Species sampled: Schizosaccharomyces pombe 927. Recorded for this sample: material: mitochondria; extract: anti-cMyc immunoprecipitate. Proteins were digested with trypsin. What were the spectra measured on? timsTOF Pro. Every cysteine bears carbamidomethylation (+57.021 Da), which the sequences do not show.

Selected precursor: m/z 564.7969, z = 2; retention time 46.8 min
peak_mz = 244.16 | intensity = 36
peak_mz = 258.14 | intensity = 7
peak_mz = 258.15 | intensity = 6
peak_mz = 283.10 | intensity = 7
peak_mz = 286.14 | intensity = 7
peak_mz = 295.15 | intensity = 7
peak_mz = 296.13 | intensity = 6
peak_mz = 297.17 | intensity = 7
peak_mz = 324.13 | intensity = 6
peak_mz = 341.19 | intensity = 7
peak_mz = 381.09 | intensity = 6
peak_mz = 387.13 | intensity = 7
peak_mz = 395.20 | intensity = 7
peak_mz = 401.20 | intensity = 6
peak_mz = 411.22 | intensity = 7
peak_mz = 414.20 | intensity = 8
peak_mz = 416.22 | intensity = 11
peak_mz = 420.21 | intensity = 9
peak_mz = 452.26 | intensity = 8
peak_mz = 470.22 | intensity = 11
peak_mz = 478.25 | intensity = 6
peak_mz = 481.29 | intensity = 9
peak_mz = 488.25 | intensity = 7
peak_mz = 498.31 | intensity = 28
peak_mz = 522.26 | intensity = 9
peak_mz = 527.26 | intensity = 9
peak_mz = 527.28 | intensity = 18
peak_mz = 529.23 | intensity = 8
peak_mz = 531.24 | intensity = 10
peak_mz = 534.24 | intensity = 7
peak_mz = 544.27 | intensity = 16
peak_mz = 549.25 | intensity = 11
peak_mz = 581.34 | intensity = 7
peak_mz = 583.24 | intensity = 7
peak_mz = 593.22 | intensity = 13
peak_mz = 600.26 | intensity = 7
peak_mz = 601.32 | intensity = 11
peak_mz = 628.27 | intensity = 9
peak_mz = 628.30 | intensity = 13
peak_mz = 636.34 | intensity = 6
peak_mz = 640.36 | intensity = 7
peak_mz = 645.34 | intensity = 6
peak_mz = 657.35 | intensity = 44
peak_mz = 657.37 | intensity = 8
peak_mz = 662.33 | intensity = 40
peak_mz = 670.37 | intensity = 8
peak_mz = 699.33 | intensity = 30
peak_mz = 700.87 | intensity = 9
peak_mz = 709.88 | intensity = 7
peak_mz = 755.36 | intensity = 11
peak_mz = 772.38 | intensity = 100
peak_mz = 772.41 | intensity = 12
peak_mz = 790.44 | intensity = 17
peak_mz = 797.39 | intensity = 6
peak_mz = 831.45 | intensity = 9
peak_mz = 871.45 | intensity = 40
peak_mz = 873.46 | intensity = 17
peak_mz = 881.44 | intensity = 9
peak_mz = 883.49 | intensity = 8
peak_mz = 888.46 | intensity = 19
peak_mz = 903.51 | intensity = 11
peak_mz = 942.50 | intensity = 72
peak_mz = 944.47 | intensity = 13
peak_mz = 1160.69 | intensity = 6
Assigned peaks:
244.16 y2 +PK
416.22 y4 +GD
544.27 y5 +Q
657.35 y6 +L
772.38 y7 +D
871.45 y8 +V
942.50 y9 +A
258.14 b3 +SVA
755.36 y7-NH3
286.14 int(AVD)
Peptide: SVAVDLQGDPK
Reliability: 0.99
Elemental formula: C48H81N13O18
Calculated monoisotopic mass: 1127.5823 Da
Mass error: -2.7 ppm
From protein: Putative cell signaling protein (SPAC32A11.02c, Q10327)
Protein positions: 235-245
Organism: Schizosaccharomyces pombe
Residues whose order the peaks leave open: S1-V2, G8-D9, P10-K11